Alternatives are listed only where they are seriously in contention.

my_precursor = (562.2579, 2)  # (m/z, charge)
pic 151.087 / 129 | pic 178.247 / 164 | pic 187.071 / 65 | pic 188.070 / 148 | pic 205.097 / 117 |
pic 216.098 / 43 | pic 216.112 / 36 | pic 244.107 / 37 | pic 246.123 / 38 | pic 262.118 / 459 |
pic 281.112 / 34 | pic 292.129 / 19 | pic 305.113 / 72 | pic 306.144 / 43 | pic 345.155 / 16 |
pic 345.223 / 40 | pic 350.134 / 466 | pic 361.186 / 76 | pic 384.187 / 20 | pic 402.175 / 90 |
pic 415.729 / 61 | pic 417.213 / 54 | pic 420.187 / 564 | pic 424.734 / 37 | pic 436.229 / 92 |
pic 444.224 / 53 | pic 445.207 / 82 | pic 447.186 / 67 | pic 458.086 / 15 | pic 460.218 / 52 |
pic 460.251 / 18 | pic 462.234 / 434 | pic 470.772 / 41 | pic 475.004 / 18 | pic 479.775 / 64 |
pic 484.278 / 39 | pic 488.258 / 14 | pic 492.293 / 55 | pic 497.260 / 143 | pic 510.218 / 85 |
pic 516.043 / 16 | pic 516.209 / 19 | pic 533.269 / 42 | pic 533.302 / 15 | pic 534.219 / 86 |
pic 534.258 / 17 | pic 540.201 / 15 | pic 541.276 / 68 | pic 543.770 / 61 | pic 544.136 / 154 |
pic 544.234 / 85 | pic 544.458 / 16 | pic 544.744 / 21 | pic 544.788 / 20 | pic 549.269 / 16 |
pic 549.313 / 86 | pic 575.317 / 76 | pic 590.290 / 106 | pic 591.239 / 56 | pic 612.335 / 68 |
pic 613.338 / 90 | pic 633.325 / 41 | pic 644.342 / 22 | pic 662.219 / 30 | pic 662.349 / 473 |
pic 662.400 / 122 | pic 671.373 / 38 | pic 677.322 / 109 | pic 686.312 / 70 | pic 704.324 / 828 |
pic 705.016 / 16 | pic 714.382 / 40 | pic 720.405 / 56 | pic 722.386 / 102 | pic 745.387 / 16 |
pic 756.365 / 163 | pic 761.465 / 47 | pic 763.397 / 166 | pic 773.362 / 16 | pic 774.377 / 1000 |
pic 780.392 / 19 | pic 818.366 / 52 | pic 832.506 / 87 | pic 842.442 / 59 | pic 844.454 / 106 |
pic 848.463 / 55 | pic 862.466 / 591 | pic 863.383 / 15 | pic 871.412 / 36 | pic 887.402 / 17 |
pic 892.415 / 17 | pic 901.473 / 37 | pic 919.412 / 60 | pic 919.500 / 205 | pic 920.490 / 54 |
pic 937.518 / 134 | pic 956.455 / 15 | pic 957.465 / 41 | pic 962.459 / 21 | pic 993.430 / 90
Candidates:
1) GEYPSGINTW (very strong)
Modifications: none
Molecular formula: C51H70N12O17
Calculated mass: 1122.4982 Da
Precursor mass error: +2.7 ppm
Explained intensity: 39%
From protein: CCR4-NOT transcription complex subunit 8 (CNOT8, Q9UFF9)
Location: 86-95
Observed mass: 1122.501 Da
Fragment annotation: 187.071 is b2, 205.097 is y1, 306.144 is y2, 350.134 is b3, 402.175 is y3-H2O, 420.187 is y3, 447.186 is b4, 516.209 is b5-H2O, 533.269 is y4, 534.219 is b5, 590.290 is y5, 591.239 is b6, 677.322 is y6, 686.312 is b7-H2O, 704.324 is b7, 756.365 is y7-H2O, 774.377 is y7, 818.366 is b8, 919.412 is b9

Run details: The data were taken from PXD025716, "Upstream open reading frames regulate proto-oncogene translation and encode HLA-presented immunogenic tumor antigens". The sample was obtained from Homo sapiens. Conditions of this sample: material: CD34-enriched hematopoietic progenitor cells from mobilized blood; clinical group: benign (no hematological malignancy); extract: HLA class I peptides (W6/32 immunoaffinity); method: nano-LC-MS/MS, Orbitrap Fusion Lumos, CID, positive. The workflow contained no protease digestion step. Fragmentation type: CID.